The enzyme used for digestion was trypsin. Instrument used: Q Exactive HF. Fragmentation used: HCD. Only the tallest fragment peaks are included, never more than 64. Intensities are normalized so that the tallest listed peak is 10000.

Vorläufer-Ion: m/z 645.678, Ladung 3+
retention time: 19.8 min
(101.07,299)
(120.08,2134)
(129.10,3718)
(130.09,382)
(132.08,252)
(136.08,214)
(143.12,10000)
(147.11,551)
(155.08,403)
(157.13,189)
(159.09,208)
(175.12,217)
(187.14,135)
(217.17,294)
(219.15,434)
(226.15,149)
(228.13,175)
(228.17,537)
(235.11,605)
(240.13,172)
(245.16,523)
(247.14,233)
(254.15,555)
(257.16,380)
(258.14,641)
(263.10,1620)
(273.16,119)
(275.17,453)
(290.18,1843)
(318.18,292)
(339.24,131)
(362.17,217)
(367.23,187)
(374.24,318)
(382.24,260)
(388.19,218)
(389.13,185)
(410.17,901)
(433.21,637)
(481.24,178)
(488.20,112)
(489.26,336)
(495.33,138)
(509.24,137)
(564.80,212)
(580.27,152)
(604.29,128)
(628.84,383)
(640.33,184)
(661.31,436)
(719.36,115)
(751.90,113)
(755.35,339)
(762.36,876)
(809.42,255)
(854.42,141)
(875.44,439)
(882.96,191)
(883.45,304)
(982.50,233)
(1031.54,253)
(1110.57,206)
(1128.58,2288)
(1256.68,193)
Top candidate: (+57.02)-IFDFVKPGVITGDDVQK
Confidence: 90%
Modifications: carbamidomethylation on the N-terminus
Molecular formula: C89H139N21O27
Theoretical neutral mass: 1934.0149 Da
Explained intensity: 89%
Bonds covered: 15 of 16
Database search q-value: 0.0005
Measured neutral mass: 1934.012 Da
Order not shown by the fragments: G8-V9
Identified fragments:
(101.07,299) (imm Q)
(120.08,2134) (imm F)
(129.10,3718) (y1-18)
(130.09,382) (y1-17)
(132.08,252) (unassigned)
(136.08,214) (unassigned)
(143.12,10000) (a1)
(147.11,551) (y1)
(155.08,403) (int(PG))
(157.13,189) (unassigned)
(159.09,208) (unassigned)
(175.12,217) (unassigned)
(187.14,135) (unassigned)
(217.17,294) (unassigned)
(219.15,434) (int(FV-28))
(226.15,149) (int(KP))
(228.13,175) (int(VQ))
(228.17,537) (int(VK))
(235.11,605) (int(FD-28))
(240.13,172) (unassigned)
(245.16,523) (unassigned)
(247.14,233) (int(FV))
(254.15,555) (int(PGV))
(257.16,380) (y2-18)
(258.14,641) (y2-17)
(263.10,1620) (int(FD))
(273.16,119) (unassigned)
(275.17,453) (y2)
(290.18,1843) (a2)
(318.18,292) (b2)
(339.24,131) (unassigned)
(362.17,217) (int(DFV))
(367.23,187) (int(PGVI))
(374.24,318) (y3)
(382.24,260) (int(VKPG))
(388.19,218) (unassigned)
(389.13,185) (int(TGDD))
(410.17,901) (int(FDF))
(433.21,637) (b3)
(481.24,178) (unassigned)
(488.20,112) (unassigned)
(489.26,336) (y4)
(495.33,138) (unassigned)
(509.24,137) (int(FDFV))
(564.80,212) (y11^2)
(580.27,152) (b4)
(604.29,128) (y5)
(628.84,383) (y12^2)
(640.33,184) (unassigned)
(661.31,436) (y6)
(719.36,115) (unassigned)
(751.90,113) (y14^2)
(755.35,339) (unassigned)
(762.36,876) (y7)
(809.42,255) (y15^2)
(854.42,141) (unassigned)
(875.44,439) (y8)
(882.96,191) (y16^2)
(883.45,304) (y16^2 iso1)
(982.50,233) (unassigned)
(1031.54,253) (y10)
(1110.57,206) (y11-18)
(1128.58,2288) (y11)
(1256.68,193) (y12)